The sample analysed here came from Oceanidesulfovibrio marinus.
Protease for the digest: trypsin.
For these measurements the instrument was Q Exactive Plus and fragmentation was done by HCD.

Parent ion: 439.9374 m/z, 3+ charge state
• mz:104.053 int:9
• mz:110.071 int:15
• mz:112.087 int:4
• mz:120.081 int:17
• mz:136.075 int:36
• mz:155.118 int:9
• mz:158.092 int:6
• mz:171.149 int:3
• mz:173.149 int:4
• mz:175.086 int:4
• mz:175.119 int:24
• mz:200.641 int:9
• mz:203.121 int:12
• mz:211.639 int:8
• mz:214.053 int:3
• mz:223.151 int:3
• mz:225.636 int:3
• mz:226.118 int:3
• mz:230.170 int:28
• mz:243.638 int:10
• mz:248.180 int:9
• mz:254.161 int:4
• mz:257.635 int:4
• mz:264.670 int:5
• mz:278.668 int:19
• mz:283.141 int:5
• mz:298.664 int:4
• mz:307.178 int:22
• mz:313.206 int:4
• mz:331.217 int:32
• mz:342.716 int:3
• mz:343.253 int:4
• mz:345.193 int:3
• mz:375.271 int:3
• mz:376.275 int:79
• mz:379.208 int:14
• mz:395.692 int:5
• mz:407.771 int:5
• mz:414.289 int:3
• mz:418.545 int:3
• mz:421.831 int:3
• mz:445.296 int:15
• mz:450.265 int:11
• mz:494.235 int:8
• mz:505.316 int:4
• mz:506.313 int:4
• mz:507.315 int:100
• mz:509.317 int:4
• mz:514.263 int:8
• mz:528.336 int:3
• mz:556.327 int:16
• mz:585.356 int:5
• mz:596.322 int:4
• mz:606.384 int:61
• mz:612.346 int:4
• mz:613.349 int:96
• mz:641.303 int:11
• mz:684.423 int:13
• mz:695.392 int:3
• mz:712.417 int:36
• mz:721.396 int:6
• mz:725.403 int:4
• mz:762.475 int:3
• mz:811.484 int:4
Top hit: (tmt)-TPQGVVMK(tmt)
Confidence in the match: secure
Modifications: a TMT 6/10/11-plex tag on the N-terminus and a TMT 6/10/11-plex tag on K8
Molecular formula: C53[13C]8H106N12[15N]2O15S
Intensity explained: 58%
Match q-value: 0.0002
Source protein: Uncharacterized protein (DQK91_05520, A0A6P1ZLS7)
Position in protein: 12-19
Organism: Oceanidesulfovibrio marinus
Residues the ladder does not order: P2-Q3
Peak identities: 104.053 is Imm-M, 226.118 is internal-PQ, 230.170 is cleaved tag, 254.161 is y2^2+, 283.141 is internal-PQG, 331.217 is b1, 376.275 is y1, 507.315 is y2, 528.336 is a3, 556.327 is b3, 585.356 is a4, 596.322 is b4-NH3, 606.384 is y3, 613.349 is b4, 684.423 is a5, 695.392 is b5-NH3, 712.417 is b5, 762.475 is y5, 811.484 is b6